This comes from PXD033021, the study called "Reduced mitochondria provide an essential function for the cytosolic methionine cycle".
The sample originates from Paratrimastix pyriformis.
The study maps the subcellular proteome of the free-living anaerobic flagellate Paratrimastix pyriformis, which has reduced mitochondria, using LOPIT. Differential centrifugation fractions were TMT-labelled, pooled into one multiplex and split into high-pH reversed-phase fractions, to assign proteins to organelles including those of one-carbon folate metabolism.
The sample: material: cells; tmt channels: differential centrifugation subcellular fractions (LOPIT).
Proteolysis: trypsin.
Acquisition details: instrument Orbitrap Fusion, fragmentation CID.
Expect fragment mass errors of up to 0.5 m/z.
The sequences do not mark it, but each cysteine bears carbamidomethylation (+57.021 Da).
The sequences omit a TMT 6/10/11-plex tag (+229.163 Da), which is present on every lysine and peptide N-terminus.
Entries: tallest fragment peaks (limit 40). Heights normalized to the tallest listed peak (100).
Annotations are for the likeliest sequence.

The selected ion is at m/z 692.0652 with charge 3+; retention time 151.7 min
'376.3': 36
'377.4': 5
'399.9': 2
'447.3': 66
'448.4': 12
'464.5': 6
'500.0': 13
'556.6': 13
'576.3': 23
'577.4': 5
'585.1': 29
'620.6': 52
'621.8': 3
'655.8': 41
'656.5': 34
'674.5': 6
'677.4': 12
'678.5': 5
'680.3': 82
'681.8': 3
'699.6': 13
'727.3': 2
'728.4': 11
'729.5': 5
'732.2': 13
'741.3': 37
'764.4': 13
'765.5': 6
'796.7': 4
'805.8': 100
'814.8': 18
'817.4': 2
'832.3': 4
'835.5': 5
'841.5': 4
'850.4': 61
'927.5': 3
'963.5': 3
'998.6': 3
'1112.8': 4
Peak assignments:
376.3 y1
377.4 y1 13C
447.3 y2
448.4 y2 13C
500.0 b8²⁺
556.6 b9²⁺
576.3 y3
577.4 y3 13C
585.1 b10²⁺
620.6 b11²⁺
655.8 b12²⁺
674.5 y12²⁺
677.4 y4
678.5 y4 13C
699.6 b13²⁺
727.3 b5
764.4 y5
765.5 y5 13C
814.8 b15²⁺
817.4 y6-H2O
835.5 y6
850.4 b16²⁺
927.5 b7
963.5 y8
998.6 b8
Possible sequences:
1. LAAELAEALGAASTEAK (99%)
Mods: only the fixed ones
Chemical formula: C85[13C]8H158N20[15N]2O30
Calculated mass: 2073.1723 Da
Precursor error: +0.7 ppm
Explained intensity: 59%
Cleavages seen: 11 of 16
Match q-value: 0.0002
Protein match: Uncharacterized protein (PAPYR_5870, A0ABQ8UGV5)
Species: Paratrimastix pyriformis
Precursor neutral mass: 2073.174 Da
Order taken from the database: L1-L5, A6-E7